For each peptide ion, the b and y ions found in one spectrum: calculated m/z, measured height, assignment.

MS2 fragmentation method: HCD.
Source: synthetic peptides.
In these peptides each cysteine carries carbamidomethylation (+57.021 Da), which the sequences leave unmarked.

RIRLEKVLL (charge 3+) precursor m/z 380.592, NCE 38
132.102  18 (y1)
213.650  9 (b3^2)
245.186  3 (y2)
270.192  7 (b2)
334.714  25 (b5^2)
398.761  100 (b6^2)
426.294  7 (b3)
448.295  11 (b7^2)
504.837  2 (b8^2)
539.378  1 (b4)
668.420  9 (b5)
796.515  6 (b6)
895.584  1 (b7)

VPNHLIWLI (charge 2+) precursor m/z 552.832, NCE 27
132.102  68 (y1)
245.186  59 (y2)
430.742  51 (b7^2)
487.285  41 (b8^2)
674.398  70 (b6)
860.478  100 (b7)
973.562  58 (b8)

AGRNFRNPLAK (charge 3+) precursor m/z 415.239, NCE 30
129.066  1 (b2)
147.113  34 (y1)
214.647  1 (y4^2)
218.150  16 (y2)
285.167  2 (b3)
331.234  1 (y3)
351.693  8 (b6^2)
399.210  1 (b4)
408.715  100 (b7^2)
423.253  1 (y7^2)
428.287  3 (y4)
457.241  15 (b8^2)
480.275  1 (y8^2)
513.783  69 (b9^2)
542.330  2 (y5)
546.278  1 (b5)
549.302  70 (b10^2)
702.379  1 (b6)
913.475  1 (b8)

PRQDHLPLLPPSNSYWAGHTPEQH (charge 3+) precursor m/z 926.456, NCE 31
156.077  47 (y1)
374.198  30 (b6^2)
422.725  57 (b7^2)
479.267  66 (b8^2)
497.247  25 (b4)
510.231  42 (y4)
535.809  22 (b9^2)
611.278  11 (y5)
634.306  21 (b5)
747.390  63 (b6)
854.379  67 (y15^2)
876.396  12 (y8)
957.526  31 (b8)
1070.611  100 (b9)
1084.045  11 (b19^2)
1198.575  12 (y21^2)
1225.538  8 (y10)
1262.604  8 (y22^2)
1610.698  14 (y14)
1707.751  25 (y15)

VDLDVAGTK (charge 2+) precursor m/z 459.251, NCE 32
147.113  17 (y1)
215.103  60 (b2)
248.160  12 (y2)
305.182  35 (y3)
328.187  7 (b3)
352.203  2 (y7^2)
376.219  42 (y4)
443.214  8 (b4)
475.287  46 (y5)
590.314  62 (y6)
703.398  98 (y7)
818.425  100 (y8)

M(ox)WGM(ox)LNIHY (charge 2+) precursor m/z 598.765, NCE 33
182.081  31 (y1)
319.140  100 (y2)
334.122  25 (b2)
391.143  18 (b3)
432.224  14 (y3)
508.228  4 (b8^2)
525.247  5 (y8^2)
538.179  7 (b4)
546.267  25 (y4)
651.263  4 (b5)
659.351  26 (y5)
765.306  5 (b6)
806.387  13 (y6)
863.408  71 (y7)
878.390  7 (b7)
1049.487  9 (y8)

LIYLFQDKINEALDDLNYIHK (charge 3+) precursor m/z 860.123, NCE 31
147.113  22 (y1)
227.175  100 (b2)
284.172  47 (y2)
390.239  73 (b3)
397.256  16 (y3)
451.740  6 (y7^2)
503.323  19 (b4)
560.319  8 (y4)
565.796  12 (y9^2)
674.362  19 (y5)
689.374  12 (b11^2)
787.446  21 (y6)
843.446  10 (y14^2)
902.473  26 (y7)
964.989  9 (y16^2)
1017.500  66 (y8)
1038.523  50 (y17^2)
1095.066  26 (y18^2)
1130.584  34 (y9)
1176.597  68 (y19^2)
1201.621  17 (y10)
1444.707  17 (y12)

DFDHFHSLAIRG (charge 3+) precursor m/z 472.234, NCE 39
232.140  11 (y2)
263.103  13 (b2)
345.224  23 (y3)
377.222  15 (y7^2)
400.162  63 (b6^2)
416.262  100 (y4)
443.678  4 (b7^2)
450.756  4 (y8^2)
515.188  15 (b4)
519.286  8 (y9^2)
529.346  48 (y5)
576.799  5 (y10^2)
616.378  91 (y6)
662.257  6 (b5)
753.437  56 (y7)
799.316  2 (b6)
900.505  27 (y8)

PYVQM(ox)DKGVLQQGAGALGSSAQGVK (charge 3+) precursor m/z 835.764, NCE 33
147.113  10 (y1)
246.181  3 (y2)
261.123  82 (b2)
303.203  19 (y3)
360.192  28 (b3)
431.261  13 (y4)
468.218  6 (b8^2)
488.250  17 (b4)
502.298  13 (y5)
517.752  6 (b9^2)
574.294  5 (b10^2)
589.330  14 (y6)
615.826  4 (y14^2)
635.286  6 (b5)
638.324  9 (b11^2)
676.362  18 (y7)
679.855  5 (y15^2)
702.353  6 (b12^2)
730.864  5 (b13^2)
733.384  100 (y8)
750.313  12 (b6)
766.382  4 (b14^2)
794.893  4 (b15^2)
830.412  10 (b16^2)
846.468  53 (y9)
917.505  21 (y10)
935.429  8 (b8)
936.003  3 (y20^2)
974.527  69 (y11)
1009.520  3 (y21^2)
1034.498  17 (b9)
1045.564  23 (y12)
1073.550  5 (y22^2)
1102.585  62 (y13)
1123.084  5 (y23^2)
1147.582  14 (b10)
1230.644  16 (y14)
1275.640  9 (b11)
1358.702  5 (y15)
1471.786  5 (y16)